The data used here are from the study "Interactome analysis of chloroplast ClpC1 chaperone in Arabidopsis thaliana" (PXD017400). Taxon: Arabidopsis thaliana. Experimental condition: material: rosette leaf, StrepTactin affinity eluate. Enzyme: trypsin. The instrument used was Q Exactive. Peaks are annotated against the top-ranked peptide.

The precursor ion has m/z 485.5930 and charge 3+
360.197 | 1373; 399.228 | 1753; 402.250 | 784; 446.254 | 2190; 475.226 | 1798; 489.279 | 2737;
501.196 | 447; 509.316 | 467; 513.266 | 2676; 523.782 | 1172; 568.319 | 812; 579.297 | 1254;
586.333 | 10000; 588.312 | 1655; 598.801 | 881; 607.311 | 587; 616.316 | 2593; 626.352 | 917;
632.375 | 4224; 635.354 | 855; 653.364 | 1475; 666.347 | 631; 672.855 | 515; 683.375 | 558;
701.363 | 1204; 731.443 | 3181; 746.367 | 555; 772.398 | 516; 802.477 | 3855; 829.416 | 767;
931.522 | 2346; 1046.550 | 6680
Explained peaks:
402.250  y3
489.279  y4
586.333  y5
701.363  y6
772.398  y7
829.416  y8
399.228  b3
513.266  b4
626.352  b5
683.375  b6
568.319  y5-H2O
666.347  b6-NH3
Shortlist:
#1 [Carbamidomethyl]-VLENLGADPSNIR [65%]
#2 VLE[Carbamidomethyl]NLGADPSNIR [5%]
#3 other [30%]
Observed mass: 1453.757 Da